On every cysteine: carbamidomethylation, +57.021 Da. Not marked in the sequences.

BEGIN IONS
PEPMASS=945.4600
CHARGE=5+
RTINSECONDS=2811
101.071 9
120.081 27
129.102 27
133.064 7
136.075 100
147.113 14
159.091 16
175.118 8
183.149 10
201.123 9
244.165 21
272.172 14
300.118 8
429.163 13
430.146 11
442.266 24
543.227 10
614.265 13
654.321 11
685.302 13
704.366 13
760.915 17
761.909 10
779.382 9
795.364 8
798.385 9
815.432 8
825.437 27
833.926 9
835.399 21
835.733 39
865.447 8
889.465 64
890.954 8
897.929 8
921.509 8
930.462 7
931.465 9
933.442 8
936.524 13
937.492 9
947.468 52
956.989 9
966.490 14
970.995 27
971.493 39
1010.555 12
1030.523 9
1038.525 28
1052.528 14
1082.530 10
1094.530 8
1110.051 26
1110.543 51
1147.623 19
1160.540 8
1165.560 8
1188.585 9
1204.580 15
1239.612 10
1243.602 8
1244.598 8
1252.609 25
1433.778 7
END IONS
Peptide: RIEVEQALAHPYLEQYYDPSDEPIAEAPFKFDMELDDLPK via the M+1 peak
Confidence in the match: 90%
Chemical formula: C215H317N49O69S
Share of listed intensity explained: 58%
Bond coverage: 15 of 39
Taxon: Homo sapiens
Ion assignments: 147.11 [y1]; 244.17 [y2]; 897.93 [y15^2+]; 933.44 [y16^2+]; 1038.53 [y18^2+]; 1160.54 [y20^2+]; 1252.61 [y22^2+]; 835.40 [y22^3+]; 1010.56 [b9]; 1147.62 [b10]; 704.37 [b12^2+]; 760.92 [b13^2+]; 825.44 [b14^2+]; 889.47 [b15^2+]; 971.00 [b16^2+]; 1052.53 [b17^2+]; 1110.05 [b18^2+]; 129.10 [y1-18]; 1094.53 [y19-17^2+]; 1243.60 [y22-18^2+]; 921.51 [b8-18]; 300.12 [internal DPS]; 429.16 [internal PSDE]; 101.07 [imm. Q]; 120.08 [imm. F]; 136.08 [imm. Y]; 835.73 [y22^3+ M+1]; 971.49 [b16^2+ M+1]

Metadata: organism=Homo sapiens. Proteins were proteolysed with trypsin. Peptide fragmentation: HCD.